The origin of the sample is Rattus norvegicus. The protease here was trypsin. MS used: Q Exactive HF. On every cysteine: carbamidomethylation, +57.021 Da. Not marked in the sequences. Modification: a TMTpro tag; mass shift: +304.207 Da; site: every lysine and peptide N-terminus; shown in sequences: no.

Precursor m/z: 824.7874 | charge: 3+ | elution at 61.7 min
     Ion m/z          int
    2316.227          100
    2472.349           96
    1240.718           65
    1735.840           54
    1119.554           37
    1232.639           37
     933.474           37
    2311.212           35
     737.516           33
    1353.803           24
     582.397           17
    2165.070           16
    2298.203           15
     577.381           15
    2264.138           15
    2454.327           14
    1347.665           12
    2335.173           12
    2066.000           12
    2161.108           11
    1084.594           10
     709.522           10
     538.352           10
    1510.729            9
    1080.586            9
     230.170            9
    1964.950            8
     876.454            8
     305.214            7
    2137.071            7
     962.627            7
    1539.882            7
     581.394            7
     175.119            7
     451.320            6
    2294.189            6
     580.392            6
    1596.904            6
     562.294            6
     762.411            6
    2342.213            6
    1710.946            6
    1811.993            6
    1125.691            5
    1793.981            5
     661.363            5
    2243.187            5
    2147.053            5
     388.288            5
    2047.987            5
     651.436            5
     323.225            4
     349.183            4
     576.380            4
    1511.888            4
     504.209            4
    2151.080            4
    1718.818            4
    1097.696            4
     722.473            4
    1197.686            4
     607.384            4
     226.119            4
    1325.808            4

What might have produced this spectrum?
KPQYDIWGNTVNVSSR
Certainty: secure
Other possibilities: none found

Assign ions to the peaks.
mz,ion
175.119,y1
226.119,int PQ
305.214,tag ion
349.183,y3
504.209,int PQYD
562.294,y5
661.363,y6
709.522,a1
737.516,b1
762.411,y7
876.454,y8
933.474,y9
962.627,b3
1097.696,a4
1119.554,y10
1125.691,b4
1232.639,y11
1240.718,b5
1325.808,a6
1347.665,y12
1353.803,b6
1510.729,y13
1511.888,a7
1539.882,b7
1596.904,b8
1710.946,b9
1718.818,y15-17
1735.840,y15
1793.981,b10-18
1811.993,b10
2472.349,parent

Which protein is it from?
Adenylate cyclase type 6 (Adcy6, Q03343), residues 1099 to 1114.

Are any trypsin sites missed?
No site was missed.

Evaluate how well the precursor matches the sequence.
Calculation gives m/z 824.7879, hence an error of -0.6 ppm.